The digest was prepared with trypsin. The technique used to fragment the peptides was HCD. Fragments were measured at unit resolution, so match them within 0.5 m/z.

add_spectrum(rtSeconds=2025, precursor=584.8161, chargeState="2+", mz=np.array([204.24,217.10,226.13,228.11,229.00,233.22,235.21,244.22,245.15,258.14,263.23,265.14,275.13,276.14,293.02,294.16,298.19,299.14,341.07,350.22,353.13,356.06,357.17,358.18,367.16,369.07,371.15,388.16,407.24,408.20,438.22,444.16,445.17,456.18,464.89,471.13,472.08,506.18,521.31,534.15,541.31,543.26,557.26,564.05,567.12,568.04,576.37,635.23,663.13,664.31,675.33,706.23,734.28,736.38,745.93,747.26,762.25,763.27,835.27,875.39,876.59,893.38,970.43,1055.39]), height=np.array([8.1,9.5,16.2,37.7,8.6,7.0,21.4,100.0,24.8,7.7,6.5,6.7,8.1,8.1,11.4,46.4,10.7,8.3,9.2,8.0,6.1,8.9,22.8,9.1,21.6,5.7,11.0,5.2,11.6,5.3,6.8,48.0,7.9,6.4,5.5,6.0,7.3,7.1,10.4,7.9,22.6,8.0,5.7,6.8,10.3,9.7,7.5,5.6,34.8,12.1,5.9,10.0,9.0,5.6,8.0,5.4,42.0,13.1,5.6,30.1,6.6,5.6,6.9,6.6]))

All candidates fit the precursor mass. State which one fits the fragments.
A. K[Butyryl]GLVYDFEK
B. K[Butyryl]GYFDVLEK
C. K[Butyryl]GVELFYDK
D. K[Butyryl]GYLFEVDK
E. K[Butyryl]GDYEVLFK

The answer is K[Butyryl]GDYEVLFK, option E. Count of matched b and y ions: 5 for A, 5 for B, 3 for C, 2 for D and 11 for E.

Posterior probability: 0.90
Fragment annotation: 228.11 [a2] | 276.14 [y2-H2O] | 294.16 [y2] | 353.13 [b3-H2O] | 371.15 [b3] | 407.24 [y3] | 534.15 [b4] | 663.13 [b5] | 664.31 [b5 iso1] | 734.28 [a6] | 762.25 [b6] | 763.27 [b6 iso1] | 875.39 [b7] | 876.59 [b7 iso1] | 970.43 [y8]